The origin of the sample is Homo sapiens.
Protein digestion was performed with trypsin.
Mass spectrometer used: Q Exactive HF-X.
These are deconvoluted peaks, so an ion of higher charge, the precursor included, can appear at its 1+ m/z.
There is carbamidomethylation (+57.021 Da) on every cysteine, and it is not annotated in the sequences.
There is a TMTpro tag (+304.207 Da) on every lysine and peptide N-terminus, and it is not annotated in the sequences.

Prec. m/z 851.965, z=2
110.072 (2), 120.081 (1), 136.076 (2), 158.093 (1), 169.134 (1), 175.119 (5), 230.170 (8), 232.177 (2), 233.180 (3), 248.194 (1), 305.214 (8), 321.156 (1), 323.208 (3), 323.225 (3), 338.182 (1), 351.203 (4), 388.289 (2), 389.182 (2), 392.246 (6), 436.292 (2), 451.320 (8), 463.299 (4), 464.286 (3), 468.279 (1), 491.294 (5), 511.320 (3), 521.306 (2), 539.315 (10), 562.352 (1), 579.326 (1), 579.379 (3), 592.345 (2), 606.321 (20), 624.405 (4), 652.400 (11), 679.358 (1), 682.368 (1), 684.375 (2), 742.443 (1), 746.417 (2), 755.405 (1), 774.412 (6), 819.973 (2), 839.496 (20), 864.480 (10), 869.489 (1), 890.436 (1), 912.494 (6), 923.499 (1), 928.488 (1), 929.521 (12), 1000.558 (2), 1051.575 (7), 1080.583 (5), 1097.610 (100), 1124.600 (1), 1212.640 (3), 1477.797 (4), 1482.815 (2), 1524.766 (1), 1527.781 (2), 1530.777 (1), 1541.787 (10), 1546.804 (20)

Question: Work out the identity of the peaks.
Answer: 175.119 -> y1, 338.182 -> y2, 579.326 -> y4, 929.521 -> y8, 1000.558 -> y9, 1097.610 -> y10, 1212.640 -> y11, 491.294 -> b1, 606.321 -> b2, 774.412 -> b4, 928.488 -> b6, 1124.600 -> b8, 158.093 -> y1-NH3, 321.156 -> y2-NH3, 912.494 -> y8-NH3, 1080.583 -> y10-NH3, 463.299 -> a1, 746.417 -> a4, 351.203 -> int PGPV, 464.286 -> int PGPVL, 592.345 -> int PGPVLQ, 136.076 -> imm Y, 305.214 -> cleaved tag

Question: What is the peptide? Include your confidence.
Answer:
  WDPAPGPVLQYR	0.99

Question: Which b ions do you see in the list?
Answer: b1, b2, b4, b6 and b8.

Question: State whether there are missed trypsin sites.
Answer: Zero missed sites.